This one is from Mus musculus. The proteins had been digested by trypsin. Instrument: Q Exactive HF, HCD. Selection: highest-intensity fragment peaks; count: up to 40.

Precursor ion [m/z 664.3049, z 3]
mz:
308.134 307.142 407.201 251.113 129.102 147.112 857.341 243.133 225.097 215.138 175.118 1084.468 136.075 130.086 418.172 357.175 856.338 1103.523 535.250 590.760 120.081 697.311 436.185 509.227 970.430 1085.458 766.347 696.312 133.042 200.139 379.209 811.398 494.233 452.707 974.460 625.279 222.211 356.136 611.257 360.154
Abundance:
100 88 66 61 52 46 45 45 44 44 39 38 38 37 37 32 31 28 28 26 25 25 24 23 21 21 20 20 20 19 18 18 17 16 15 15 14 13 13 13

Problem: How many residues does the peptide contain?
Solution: The peptide has 16 residues.

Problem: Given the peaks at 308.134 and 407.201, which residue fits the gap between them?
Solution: That is a gap of 99.067, so it matches valine (V) (residue mass 99.068).

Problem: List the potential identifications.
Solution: (ac)-AHGVPFDHNYYIVEC(cam)K
Probability correct: 99%
Runners-up: none found

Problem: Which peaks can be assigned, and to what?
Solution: 120.08 immonium F | 129.10 y1-H2O | 130.09 y1-NH3 | 133.04 immonium C(cam) | 136.08 immonium Y | 147.11 y1 | 251.11 b2 | 307.14 y2 | 308.13 b3 | 360.15 internal PFD | 379.21 a4 | 407.20 b4 | 418.17 y3-H2O | 436.19 y3 | 509.23 b9(2+) | 535.25 y4 | 590.76 b10(2+) | 611.26 internal PFDHN | 766.35 b7 | 811.40 y6 | 974.46 y7

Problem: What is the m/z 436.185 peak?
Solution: At m/z 436.185 the ion is y3, which denotes the last 3 residues (ECK), charge 1+.

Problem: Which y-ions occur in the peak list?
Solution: y1, y2, y3, y4, y6 and y7.